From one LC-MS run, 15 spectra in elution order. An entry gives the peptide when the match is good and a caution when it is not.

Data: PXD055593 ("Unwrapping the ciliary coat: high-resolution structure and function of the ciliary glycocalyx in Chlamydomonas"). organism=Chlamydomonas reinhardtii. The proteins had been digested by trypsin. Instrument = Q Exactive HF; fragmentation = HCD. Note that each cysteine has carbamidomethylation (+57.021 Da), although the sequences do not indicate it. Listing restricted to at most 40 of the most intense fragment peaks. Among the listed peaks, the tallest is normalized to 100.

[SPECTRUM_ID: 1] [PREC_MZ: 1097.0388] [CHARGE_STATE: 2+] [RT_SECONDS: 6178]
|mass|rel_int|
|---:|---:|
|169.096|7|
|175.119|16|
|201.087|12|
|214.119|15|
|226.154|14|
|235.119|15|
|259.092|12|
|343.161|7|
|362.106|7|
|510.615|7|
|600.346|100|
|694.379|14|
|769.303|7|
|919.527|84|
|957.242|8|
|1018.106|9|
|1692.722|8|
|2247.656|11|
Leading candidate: AAAEESGEEITADPKPHVWR
Estimated probability: 90%
Chemical formula: C95H145N27O33
Error: +6.0 ppm
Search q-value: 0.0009
Protein's organism: Chlamydomonas reinhardtii
Order not fixed by the main ion series: E5-D13, P14-K15, P16-W19
Annotation: y1+ 175.119, b3+ 214.119, b4+ 343.161, y5+ 694.379, y7+ 919.527

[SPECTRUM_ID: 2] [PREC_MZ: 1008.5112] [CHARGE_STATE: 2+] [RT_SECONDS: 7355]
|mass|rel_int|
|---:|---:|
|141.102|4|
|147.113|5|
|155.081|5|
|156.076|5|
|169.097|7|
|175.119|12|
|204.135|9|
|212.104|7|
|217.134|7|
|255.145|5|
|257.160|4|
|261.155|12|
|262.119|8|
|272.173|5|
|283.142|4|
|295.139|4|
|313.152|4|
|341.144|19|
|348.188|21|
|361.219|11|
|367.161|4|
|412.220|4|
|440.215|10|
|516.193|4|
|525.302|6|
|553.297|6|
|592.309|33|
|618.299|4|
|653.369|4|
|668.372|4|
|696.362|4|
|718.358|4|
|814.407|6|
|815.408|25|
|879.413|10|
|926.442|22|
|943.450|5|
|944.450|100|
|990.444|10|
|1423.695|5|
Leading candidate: KGAPGGEVLVLGDDDPFSGGK at M+1
Estimated probability: 90%
Chemical formula: C88H139N23O31
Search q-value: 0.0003
Protein's organism: Chlamydomonas reinhardtii
Order not fixed by the main ion series: K1-A3, P4-V8, L9-D15, P16-F17
Annotation: y1+ 147.113, b2-NH3+ 169.097, y2+ 204.135, int(PGG) 212.104, b3+ 257.160, y3+ 261.155, int(GAPG) 283.142, int(PGGE) 341.144, y4+ 348.188, int(PGGEV) 440.215, int(PGGEVL) 553.297, y6+ 592.309, a8+ 668.372, b8+ 696.362, b20-NH3++ 926.442, b15+ 1423.695

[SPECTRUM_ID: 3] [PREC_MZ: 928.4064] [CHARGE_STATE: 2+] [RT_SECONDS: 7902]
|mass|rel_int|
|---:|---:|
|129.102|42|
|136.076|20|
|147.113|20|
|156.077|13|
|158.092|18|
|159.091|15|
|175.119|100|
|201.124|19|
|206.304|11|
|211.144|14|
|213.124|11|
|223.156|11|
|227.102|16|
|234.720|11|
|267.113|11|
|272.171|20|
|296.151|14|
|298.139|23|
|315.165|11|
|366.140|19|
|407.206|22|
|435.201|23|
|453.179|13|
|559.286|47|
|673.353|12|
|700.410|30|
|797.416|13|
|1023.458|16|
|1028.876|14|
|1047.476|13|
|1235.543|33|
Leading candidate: PEAHWPDFAMDAPTDR
Estimated probability: 90%
Chemical formula: C82H114N22O26S
Error: -0.7 ppm
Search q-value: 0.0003
Protein's organism: Chlamydomonas reinhardtii
Order not fixed by the main ion series: P1-E2, P6-D7, F8-D11, A12-D15
Annotation: y1-NH3+ 158.092, imm(W) 159.091, y1+ 175.119, b2+ 227.102, b3+ 298.139, a4+ 407.206, b4+ 435.201, y5+ 559.286, y9+ 1023.458, y11+ 1235.543

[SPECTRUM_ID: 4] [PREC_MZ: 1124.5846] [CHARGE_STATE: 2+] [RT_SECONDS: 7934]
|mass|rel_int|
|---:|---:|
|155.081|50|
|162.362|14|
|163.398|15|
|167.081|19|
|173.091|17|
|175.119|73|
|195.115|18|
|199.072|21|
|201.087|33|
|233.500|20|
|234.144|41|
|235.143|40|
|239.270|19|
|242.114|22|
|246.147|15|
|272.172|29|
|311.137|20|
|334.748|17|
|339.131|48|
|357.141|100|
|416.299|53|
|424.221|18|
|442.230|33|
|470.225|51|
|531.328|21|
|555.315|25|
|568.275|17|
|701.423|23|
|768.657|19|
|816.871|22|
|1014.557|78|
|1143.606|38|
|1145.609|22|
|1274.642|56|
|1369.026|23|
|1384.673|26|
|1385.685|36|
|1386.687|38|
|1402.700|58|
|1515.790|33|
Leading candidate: YVPGSDLIQMEPSEAVDKLR at M+1
Estimated probability: 90%
Chemical formula: C98H159N25O33S
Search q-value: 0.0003
Order not fixed by the main ion series: Y1-L7, P12-E14, A15-V16, K18-L19
Annotation: int(PG) 155.081, int(EA-CO) 173.091, y1+ 175.119, int(EA) 201.087, a2+ 235.143, int(PGS) 242.114, int(PGSD) 357.141, y3+ 416.299, int(PGSDL) 470.225, y4+ 531.328, y6+ 701.423, y9+ 1014.557, y10+ 1143.606, y11+ 1274.642, y12-H2O+ 1384.673, y12-NH3+ 1385.685, y12-NH3+ isotope 1386.687, y12+ 1402.700, y13+ 1515.790

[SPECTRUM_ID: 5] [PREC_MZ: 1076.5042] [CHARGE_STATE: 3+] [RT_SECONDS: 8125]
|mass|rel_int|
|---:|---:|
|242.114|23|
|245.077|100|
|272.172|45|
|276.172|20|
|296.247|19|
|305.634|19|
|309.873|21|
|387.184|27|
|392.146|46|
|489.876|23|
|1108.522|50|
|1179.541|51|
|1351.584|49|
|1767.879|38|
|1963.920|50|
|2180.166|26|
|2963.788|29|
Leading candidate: DEFATPSPGSFKPASGWIGDAPTYSFHGGSR at M+1
Estimated probability: 60%
Annotation: int(SPG) 242.114, b2+ 245.077, int(FK) 276.172, b3+ 392.146, y10+ 1108.522, y11+ 1179.541, y13+ 1351.584

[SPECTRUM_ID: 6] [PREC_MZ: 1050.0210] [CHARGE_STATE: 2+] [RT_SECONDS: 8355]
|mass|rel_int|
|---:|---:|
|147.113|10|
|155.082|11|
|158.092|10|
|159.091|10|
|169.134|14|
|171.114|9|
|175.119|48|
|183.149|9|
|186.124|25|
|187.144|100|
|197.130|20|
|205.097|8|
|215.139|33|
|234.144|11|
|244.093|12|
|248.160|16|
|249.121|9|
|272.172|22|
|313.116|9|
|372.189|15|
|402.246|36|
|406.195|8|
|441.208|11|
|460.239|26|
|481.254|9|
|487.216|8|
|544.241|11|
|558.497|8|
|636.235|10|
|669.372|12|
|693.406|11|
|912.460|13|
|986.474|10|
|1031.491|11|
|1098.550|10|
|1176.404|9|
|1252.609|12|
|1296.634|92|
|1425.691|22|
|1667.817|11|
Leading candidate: TITDGGKEPTWNEVFTFR at M+1
Estimated probability: 90%
Chemical formula: C95H140N24O30
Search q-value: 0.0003
Protein's organism: Chlamydomonas reinhardtii
Order not fixed by the main ion series: T1-I2, T3-D4, G5-K7, P9-T10, N12-E13, V14-F17
Annotation: y1-NH3+ 158.092, imm(W) 159.091, y1+ 175.119, int(GK) 186.124, a2+ 187.144, b2-H2O+ 197.130, b2+ 215.139, int(NE) 244.093, int(FT) 249.121, int(GGKE) 372.189, y5+ 669.372, y7+ 912.460, y8+ 1098.550, y10+ 1296.634, y11+ 1425.691, y14+ 1667.817

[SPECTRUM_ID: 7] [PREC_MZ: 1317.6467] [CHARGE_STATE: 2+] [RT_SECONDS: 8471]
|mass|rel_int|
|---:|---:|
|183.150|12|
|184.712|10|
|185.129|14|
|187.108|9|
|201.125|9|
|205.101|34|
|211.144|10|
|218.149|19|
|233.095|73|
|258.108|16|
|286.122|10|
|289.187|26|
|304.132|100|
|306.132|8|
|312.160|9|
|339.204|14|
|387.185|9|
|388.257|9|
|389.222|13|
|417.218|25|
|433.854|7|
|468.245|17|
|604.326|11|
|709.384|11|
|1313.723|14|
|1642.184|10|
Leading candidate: TMALVSEAGDDETPLQEQLTDVAAK at M+2
Estimated probability: 85%
Chemical formula: C110H182N28O44S
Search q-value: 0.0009
Protein's organism: Chlamydomonas reinhardtii
Order not fixed by the main ion series: T1-M2, V5-L19, T20-D21, A24-K25
Annotation: int(PL-CO) 183.150, int(AL) 185.129, int(VS) 187.108, y2-NH3+ 201.125, a2+ 205.101, int(PL) 211.144, y2+ 218.149, b2+ 233.095, int(QE) 258.108, b3-H2O+ 286.122, y3+ 289.187, b3+ 304.132, int(PLQ) 339.204, int(VSEA) 387.185, y4+ 388.257, a4+ 389.222, b4+ 417.218, int(PLQE) 468.245, y6+ 604.326, int(PLQEQL) 709.384

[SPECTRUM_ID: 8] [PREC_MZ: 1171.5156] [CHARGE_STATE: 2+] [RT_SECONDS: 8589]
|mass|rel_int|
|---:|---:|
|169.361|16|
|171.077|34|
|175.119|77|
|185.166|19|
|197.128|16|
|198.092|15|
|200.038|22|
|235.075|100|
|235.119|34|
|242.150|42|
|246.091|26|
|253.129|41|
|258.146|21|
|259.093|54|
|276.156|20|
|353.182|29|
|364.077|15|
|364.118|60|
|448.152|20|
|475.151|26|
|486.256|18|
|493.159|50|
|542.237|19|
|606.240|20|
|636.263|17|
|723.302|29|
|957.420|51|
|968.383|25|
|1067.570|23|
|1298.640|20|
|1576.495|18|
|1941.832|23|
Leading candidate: SM[Oxidation]EELQ[Deamidated]LGLDGALNMSDNMEK
Estimated probability: 55%
Not ruled out: SM[Oxidation]EELQLGLDGALNMSDNMEK at M+1 (30%)
Annotation, assuming the first: b2-CH4SO+ 171.077, b2+ 235.075, int(GAL) 242.150, y2-H2O+ 258.146, y2+ 276.156, b3+ 364.118, int(NMSD) 448.152, b4-H2O+ 475.151, b4+ 493.159, b5+ 606.240, y5+ 636.263, y6+ 723.302, y8+ 968.383

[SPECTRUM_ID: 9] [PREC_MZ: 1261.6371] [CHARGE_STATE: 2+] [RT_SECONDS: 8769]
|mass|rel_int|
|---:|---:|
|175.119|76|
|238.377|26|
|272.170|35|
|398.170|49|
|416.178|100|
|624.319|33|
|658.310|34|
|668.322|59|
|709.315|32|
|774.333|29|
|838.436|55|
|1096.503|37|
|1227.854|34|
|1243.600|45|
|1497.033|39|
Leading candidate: DGKDIELEAGQSIVVEAVGAEYTK at M+1
Estimated probability: 55%
Not ruled out: DGKDIELEAGQ[Deamidated]SIVVEAVGAEYTK (5%)
Annotation, assuming the first: b4-H2O+ 398.170, b4+ 416.178, b6+ 658.310, y6+ 668.322, y8+ 838.436, b12+ 1243.600

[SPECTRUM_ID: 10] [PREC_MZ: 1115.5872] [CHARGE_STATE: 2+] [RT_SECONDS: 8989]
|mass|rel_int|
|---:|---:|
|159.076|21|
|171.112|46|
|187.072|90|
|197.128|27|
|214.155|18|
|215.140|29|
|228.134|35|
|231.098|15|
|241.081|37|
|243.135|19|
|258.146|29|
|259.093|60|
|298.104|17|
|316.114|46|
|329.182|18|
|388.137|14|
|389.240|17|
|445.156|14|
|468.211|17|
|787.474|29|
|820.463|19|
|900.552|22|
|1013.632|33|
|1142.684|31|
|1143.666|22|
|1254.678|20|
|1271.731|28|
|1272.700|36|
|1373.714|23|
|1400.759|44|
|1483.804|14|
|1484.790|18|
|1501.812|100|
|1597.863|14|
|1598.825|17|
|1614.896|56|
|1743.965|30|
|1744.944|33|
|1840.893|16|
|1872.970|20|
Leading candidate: GLGEEELTEEELLRLELEK at M+1
Estimated probability: 99%
Chemical formula: C96H161N23O37
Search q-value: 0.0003
Order not fixed by the main ion series: G1-L2, R14-E16, L17-K19
Annotation: int(GE-CO) 159.076, b2+ 171.112, int(GE) 187.072, int(LT-H2O) 197.128, int(LT) 215.140, b3+ 228.134, int(TE) 231.098, int(EE-H2O) 241.081, int(EL) 243.135, y2-H2O+ 258.146, int(EE) 259.093, int(GEE-H2O) 298.104, int(GEE) 316.114, int(EEE) 388.137, y3+ 389.240, int(GEEE) 445.156, b5-H2O+ 468.211, y6+ 787.474, y7+ 900.552, y8+ 1013.632, y9+ 1142.684, y10-NH3+ 1254.678, y10+ 1271.731, y11+ 1400.759, y12-H2O+ 1483.804, y12-NH3+ 1484.790, y12+ 1501.812, y13-NH3+ 1597.863, y13+ 1614.896, y14+ 1743.965, b16+ 1840.893, y15+ 1872.970

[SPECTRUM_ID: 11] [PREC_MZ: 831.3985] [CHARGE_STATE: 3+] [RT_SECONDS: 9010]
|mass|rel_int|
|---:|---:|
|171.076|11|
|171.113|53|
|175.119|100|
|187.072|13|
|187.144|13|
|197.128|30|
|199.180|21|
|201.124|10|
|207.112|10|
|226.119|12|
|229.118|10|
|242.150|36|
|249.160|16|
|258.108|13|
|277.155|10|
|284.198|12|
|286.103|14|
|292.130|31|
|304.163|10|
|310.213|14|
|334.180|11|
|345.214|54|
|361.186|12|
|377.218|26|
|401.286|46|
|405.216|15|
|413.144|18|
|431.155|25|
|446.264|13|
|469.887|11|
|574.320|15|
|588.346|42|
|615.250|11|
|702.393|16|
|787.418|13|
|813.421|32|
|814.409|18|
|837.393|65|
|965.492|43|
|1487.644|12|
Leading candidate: LGAYLLTSDADEYDKPFMTGER
Estimated probability: 90%
Chemical formula: C110H166N26O38S
Error: +6.4 ppm
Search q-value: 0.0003
Order not fixed by the main ion series: L1-G2, L5-A10, D11-D14, P16-T19
Annotation: b2+ 171.113, y1+ 175.119, b3+ 242.150, int(GAY) 292.130, y2+ 304.163, y3+ 361.186, a4+ 377.218, b4+ 405.216, y7+ 837.393, y8+ 965.492, y12+ 1487.644

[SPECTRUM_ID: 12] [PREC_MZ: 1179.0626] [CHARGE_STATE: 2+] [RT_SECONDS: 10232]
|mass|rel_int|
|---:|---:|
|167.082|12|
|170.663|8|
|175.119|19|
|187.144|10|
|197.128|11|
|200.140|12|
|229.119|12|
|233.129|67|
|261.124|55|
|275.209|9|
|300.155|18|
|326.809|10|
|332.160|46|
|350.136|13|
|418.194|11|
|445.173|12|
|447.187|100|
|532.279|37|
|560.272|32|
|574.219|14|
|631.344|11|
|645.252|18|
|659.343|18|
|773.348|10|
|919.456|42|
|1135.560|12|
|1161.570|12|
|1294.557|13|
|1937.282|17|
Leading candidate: PYADLVWFETSEPSMEEAKK
Estimated probability: 90%
Chemical formula: C107H157N23O35S
Error: +7.4 ppm
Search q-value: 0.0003
Order not fixed by the main ion series: P1-Y2, W7-E12, P13-A18
Annotation: int(AK) 200.140, int(DL) 229.119, a2+ 233.129, b2+ 261.124, y2+ 275.209, int(ADL) 300.155, b3+ 332.160, int(YAD) 350.136, int(EPSM) 445.173, b4+ 447.187, a5+ 532.279, b5+ 560.272, int(PSMEE) 574.219, a6+ 631.344, int(PSMEEA) 645.252, b6+ 659.343, y8+ 919.456

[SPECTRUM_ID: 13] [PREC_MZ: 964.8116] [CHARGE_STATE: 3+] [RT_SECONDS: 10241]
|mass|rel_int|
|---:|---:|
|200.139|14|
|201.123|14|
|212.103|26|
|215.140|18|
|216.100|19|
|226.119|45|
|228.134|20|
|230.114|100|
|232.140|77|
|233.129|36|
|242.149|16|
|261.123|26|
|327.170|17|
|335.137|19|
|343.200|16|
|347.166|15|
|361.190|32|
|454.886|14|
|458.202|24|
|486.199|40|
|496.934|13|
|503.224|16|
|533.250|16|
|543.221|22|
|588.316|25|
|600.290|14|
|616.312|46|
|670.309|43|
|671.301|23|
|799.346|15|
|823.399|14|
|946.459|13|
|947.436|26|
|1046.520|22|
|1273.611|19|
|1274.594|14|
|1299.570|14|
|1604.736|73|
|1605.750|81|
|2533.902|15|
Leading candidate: TQPAGYNIITGAVPYANNVFEHWDGR at M+2
Estimated probability: 85%
Chemical formula: C131H188N36O39
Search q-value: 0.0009
Protein's organism: Chlamydomonas reinhardtii
Order not fixed by the main ion series: T1-Q2, A4-V13, P14-F20, G25-R26
Annotation: b2-H2O+ 212.103, int(PAG) 226.119, int(GAV) 228.134, b2+ 230.114, y2+ 232.140, b3+ 327.170, int(GYN) 335.137, int(ITGA) 343.200, y3+ 347.166, int(NVF) 361.190, int(PAGYN) 503.224, y4+ 533.250, int(PAGYNI) 616.312, y5+ 670.309, y6+ 799.346, y23-H2O++ 1273.611, y13+ 1604.736, y13+ isotope 1605.750

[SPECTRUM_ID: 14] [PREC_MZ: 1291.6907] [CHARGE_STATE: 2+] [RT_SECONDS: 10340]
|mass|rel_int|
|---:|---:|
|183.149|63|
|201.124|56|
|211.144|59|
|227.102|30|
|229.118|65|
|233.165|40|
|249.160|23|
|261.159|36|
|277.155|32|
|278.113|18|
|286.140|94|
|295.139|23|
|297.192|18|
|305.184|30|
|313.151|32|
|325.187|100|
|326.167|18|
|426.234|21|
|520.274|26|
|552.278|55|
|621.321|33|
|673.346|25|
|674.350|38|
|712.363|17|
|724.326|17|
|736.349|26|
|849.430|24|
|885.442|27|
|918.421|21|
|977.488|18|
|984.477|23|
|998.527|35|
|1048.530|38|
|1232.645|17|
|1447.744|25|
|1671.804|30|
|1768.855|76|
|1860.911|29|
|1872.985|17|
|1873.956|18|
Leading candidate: DLGVPLNPSQLSQAIAQLDTSQTGK at M+1
Estimated probability: 90%
Chemical formula: C110H185N31O40
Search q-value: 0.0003
Protein's organism: Chlamydomonas reinhardtii
Order not fixed by the main ion series: D1-L2, V4-N7, P8-L11, S12-Q13, A14-I15, S21-Q22, T23-K25
Annotation: a2+ 201.124, b2+ 229.118, b3+ 286.140, int(PSQ-H2O) 295.139, y3+ 305.184, int(PSQ) 313.151, int(PLN) 325.187, int(PSQL) 426.234, y5+ 520.274, y6+ 621.321, y7+ 736.349, y8+ 849.430, y9+ 977.488, y10+ 1048.530, y12+ 1232.645, y14+ 1447.744, y18+ 1872.985

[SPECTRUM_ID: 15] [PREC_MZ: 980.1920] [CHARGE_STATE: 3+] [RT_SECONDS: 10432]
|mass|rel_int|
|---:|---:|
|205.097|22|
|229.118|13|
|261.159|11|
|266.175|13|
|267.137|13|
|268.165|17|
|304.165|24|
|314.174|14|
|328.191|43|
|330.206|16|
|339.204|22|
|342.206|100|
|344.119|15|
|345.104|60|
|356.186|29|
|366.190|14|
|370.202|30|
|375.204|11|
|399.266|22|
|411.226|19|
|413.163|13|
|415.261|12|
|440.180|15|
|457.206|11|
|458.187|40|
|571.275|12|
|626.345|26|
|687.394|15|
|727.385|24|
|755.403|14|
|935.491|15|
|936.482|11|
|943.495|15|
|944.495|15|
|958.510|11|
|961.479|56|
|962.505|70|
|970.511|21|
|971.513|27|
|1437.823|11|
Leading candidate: unidentified